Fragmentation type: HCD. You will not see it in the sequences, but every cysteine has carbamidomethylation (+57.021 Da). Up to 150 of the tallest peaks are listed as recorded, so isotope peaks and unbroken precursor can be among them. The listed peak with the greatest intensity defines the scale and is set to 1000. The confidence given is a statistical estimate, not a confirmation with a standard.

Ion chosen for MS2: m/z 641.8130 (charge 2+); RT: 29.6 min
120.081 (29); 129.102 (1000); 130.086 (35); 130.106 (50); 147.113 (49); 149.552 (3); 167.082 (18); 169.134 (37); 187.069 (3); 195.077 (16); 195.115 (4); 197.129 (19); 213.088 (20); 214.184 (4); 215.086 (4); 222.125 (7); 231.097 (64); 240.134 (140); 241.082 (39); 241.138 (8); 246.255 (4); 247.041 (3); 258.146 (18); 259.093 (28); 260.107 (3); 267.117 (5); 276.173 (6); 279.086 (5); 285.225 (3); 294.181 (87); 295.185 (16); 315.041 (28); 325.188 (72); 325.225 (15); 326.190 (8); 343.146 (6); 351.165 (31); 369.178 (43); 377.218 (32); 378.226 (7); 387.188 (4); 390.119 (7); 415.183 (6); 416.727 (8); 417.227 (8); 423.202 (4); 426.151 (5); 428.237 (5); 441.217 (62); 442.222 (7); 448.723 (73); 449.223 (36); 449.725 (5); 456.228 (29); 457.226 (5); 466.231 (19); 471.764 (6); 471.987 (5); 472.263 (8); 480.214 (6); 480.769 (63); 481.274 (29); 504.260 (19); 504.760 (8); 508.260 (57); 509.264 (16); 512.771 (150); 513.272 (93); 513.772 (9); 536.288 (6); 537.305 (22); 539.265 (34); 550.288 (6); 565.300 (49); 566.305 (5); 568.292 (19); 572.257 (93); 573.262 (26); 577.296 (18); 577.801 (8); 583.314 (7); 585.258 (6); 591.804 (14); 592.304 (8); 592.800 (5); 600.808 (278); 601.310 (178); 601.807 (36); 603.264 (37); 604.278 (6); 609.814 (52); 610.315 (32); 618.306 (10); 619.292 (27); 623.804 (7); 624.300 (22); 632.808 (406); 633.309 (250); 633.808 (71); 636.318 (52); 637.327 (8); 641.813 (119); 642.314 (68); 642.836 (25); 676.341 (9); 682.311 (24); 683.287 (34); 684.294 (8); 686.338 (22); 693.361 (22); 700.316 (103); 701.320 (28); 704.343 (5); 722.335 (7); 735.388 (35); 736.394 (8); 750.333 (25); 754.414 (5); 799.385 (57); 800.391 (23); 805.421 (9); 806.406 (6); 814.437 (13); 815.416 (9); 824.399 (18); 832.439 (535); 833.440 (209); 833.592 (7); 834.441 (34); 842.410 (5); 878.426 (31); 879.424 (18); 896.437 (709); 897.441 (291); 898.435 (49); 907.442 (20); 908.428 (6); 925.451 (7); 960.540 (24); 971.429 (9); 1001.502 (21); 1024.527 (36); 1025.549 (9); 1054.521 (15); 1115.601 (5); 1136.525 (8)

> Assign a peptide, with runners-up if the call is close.
EEKPVQMM(+15.99)FK
Probability: 99%

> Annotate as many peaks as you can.
120.081: imm F, 129.102: y1-H2O, 130.086: y1-NH3, 130.106: y1-H2O M+1, 147.113: y1, 169.134: internal-PV-CO, 197.129: internal-PV, 231.097: a2, 240.134: internal-EK-H2O, 241.082: b2-H2O, 241.138: internal-EK-H2O M+1, 258.146: internal-EK, 259.093: b2, 260.107: internal-QM, 276.173: y2-H2O, 294.181: y2, 295.185: y2 M+1, 325.188: internal-PVQ, 325.225: internal-KPV, 326.190: internal-PVQ M+1, 369.178: b3-H2O, 377.218: y3-CH4SO, 387.188: b3, 426.151: internal-MM(+15.99)F, 441.217: y3, 442.222: y3 M+1, 448.723: y7²⁺, 449.223: y7²⁺ M+1, 449.725: y7²⁺ M+2, 456.228: internal-PVQM, 466.231: b4-H2O, 480.769: y8-CH4SO²⁺, 481.274: y8-CH4SO²⁺ M+1, 504.260: y8-NH3²⁺, 504.760: y8-NH3²⁺ M+1, 508.260: y4-CH4SO, 509.264: y4-CH4SO M+1, 512.771: y8²⁺, 513.272: y8²⁺ M+1, 513.772: y8²⁺ M+2, 565.300: b5-H2O, 566.305: b5-H2O M+1, 572.257: y4, 573.262: y4 M+1, 577.296: y9²⁺, 577.801: y9²⁺ M+1, 583.314: b5, 603.264: internal-PVQMM(+15.99), 609.814: precursor-CH4SO²⁺, 610.315: precursor-CH4SO²⁺ M+1, 632.808: precursor-H2O²⁺, 633.309: precursor-H2O²⁺ M+1, 633.808: precursor-H2O²⁺ M+2, 636.318: y5-CH4SO, 637.327: y5-CH4SO M+1, 641.813: precursor²⁺, 642.314: precursor²⁺ M+1, 683.287: y5-NH3, 684.294: y5-NH3 M+1, 693.361: b6-H2O, 700.316: y5, 701.320: y5 M+1, 735.388: y6-CH4SO, 736.394: y6-CH4SO M+1, 750.333: internal-PVQMM(+15.99)F, 799.385: y6, 800.391: y6 M+1, 824.399: b7-H2O, 832.439: y7-CH4SO, 833.440: y7-CH4SO M+1, 834.441: y7-CH4SO M+2, 842.410: b7, 896.437: y7, 897.441: y7 M+1, 925.451: b8-CH4SO, 960.540: y8-CH4SO, 971.429: b8-H2O, 1024.527: y8